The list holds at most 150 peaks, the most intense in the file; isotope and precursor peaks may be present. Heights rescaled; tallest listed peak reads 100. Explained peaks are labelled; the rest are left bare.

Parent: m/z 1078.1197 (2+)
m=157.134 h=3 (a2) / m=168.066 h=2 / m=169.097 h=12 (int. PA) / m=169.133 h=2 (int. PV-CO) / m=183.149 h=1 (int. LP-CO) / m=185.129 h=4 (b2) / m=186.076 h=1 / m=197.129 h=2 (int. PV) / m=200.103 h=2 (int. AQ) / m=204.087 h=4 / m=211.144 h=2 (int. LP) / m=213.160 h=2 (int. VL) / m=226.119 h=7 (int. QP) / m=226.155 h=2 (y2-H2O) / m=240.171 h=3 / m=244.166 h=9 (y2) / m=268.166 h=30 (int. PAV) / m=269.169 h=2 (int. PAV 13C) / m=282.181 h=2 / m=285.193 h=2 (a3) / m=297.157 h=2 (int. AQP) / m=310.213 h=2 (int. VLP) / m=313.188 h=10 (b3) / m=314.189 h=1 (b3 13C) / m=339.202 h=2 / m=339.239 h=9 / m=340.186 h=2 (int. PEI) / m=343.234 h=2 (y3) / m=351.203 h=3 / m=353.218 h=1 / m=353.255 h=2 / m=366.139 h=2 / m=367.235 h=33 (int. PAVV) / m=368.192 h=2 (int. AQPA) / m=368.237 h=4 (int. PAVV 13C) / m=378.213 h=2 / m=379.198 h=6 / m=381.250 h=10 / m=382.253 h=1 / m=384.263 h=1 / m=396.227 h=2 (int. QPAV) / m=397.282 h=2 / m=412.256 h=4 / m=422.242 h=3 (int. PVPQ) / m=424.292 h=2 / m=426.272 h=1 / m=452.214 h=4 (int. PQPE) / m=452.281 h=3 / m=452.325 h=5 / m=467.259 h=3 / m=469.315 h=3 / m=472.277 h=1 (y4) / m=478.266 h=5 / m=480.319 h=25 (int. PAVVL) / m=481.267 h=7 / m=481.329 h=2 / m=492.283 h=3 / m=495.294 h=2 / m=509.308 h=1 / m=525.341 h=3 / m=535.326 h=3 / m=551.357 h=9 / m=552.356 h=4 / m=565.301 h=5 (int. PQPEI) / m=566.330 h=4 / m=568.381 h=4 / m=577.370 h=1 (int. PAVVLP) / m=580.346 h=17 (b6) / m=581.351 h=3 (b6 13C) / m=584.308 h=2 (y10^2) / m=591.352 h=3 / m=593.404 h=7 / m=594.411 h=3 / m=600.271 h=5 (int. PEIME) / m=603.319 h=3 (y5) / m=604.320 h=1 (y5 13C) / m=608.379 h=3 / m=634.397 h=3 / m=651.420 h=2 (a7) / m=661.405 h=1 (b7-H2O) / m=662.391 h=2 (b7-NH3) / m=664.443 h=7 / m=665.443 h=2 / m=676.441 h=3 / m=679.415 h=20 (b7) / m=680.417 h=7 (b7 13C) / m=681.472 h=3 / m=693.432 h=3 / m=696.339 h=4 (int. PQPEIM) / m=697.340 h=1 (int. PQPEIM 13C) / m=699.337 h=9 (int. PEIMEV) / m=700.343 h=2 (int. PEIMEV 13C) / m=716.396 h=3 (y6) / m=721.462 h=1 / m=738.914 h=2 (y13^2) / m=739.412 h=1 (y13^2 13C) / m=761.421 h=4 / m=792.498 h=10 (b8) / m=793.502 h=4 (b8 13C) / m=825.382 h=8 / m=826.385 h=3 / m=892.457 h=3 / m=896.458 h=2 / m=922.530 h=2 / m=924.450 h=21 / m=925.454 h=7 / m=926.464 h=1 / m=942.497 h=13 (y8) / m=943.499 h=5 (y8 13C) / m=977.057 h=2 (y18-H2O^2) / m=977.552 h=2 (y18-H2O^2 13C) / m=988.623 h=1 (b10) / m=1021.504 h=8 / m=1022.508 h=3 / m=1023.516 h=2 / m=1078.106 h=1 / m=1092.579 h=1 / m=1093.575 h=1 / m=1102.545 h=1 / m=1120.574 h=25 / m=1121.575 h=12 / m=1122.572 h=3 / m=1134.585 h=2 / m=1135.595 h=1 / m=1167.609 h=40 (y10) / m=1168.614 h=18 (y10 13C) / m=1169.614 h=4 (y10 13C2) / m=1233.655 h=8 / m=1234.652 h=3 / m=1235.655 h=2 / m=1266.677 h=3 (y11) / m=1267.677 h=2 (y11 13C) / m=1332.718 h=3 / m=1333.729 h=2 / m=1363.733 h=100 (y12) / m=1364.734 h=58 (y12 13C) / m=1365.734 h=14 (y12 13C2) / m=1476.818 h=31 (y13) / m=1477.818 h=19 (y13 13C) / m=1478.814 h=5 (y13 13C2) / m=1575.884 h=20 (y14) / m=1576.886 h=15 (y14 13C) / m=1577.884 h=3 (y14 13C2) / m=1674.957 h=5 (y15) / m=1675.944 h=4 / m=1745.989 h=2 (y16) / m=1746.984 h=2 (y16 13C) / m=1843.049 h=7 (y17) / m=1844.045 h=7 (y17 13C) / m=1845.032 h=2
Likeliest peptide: LAQPAVVLPVPQPEIMEVPK
Match probability: 0.99
Alternative assignments: none close
Modified residues: none | Formula: C100H167N23O27S | Monoisotopic mass: 2154.2122 Da | Mass error: +5.8 ppm | Organism: Homo sapiens | Stretches of unproven order: L1-A2, P11-Q12, P13-E14, P19-K20

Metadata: The analysed material came from Homo sapiens. Experimental condition: material: breast milk. The spectra were recorded with HCD fragmentation.